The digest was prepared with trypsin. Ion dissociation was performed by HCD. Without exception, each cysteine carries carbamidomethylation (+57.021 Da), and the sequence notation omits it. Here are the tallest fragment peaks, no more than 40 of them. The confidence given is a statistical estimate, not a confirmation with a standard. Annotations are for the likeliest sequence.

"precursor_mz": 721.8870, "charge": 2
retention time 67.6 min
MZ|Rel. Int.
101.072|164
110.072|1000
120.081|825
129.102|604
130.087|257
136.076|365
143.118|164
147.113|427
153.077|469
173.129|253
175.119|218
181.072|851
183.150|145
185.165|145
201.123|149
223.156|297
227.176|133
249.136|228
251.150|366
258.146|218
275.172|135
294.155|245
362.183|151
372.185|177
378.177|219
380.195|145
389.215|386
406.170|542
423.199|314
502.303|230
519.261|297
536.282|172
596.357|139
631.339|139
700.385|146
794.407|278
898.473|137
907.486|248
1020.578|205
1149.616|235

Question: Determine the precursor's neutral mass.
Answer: 1441.759 Da, obtained as 2 × (m/z − 1.00728).

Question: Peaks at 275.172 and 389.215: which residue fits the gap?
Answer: The two peaks differ by 114.043; this matches asparagine (N), residue mass 114.043.

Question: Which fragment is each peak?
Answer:
mz,ion
101.072,Q immonium
110.072,H immonium
129.102,y1-H2O
130.087,y1-NH3
136.076,Y immonium
147.113,y1
153.077,a1
181.072,b1
227.176,internal II
258.146,y2-NH3
275.172,y2
294.155,b2
372.185,y3-NH3
389.215,y3
423.199,b3
502.303,y4
536.282,b4
631.339,y5
794.407,y6
907.486,y7
1020.578,y8
1149.616,y9

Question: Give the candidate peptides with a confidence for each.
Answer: [Carbamyl]-HLEIIYEINQK, secure

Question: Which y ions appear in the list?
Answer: y1, y2, y3, y4, y5, y6, y7, y8 and y9.